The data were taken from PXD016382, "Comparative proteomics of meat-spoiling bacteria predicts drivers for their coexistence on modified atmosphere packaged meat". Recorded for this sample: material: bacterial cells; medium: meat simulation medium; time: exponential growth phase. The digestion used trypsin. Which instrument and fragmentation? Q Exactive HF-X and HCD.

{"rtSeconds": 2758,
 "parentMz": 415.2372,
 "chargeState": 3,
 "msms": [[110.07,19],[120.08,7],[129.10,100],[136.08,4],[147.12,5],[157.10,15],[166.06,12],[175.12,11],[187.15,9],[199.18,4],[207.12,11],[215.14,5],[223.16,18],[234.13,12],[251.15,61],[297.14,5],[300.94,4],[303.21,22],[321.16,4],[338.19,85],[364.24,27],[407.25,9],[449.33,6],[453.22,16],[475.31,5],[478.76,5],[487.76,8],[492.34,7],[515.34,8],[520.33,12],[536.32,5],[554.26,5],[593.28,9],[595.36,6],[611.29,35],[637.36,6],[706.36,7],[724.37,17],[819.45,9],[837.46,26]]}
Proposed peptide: GVLHLIGTDYR (99%)
Modifications: none
Theoretical neutral mass: 1242.6721 Da
Bond coverage: 9 of 10
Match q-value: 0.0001
Protein match: Uncharacterized protein (BTBSAS_80039, A0A1D2LHG5)
Protein positions: 46-56
Measured neutral mass: 1242.690 Da
Ions assigned: 129.10 is a2+ | 338.19 is y2+ | 251.15 is int. LH | 611.29 is y5+ | 364.24 is int. LHL | 837.46 is y7+ | 110.07 is immonium H | 223.16 is int. LH-CO | 724.37 is y6+ | 453.22 is y3+ | 157.10 is b2+ | 520.33 is b5+ | 175.12 is y1+ | 819.45 is y7-H2O+ | 593.28 is y5-H2O+ | 407.25 is b4+ | 487.76 is y8++ | 706.36 is y6-H2O+ | 492.34 is a5+ | 554.26 is y4+ | 478.76 is y8-H2O++ | 297.14 is y5-H2O++ | 136.08 is immonium Y | 321.16 is y2-NH3+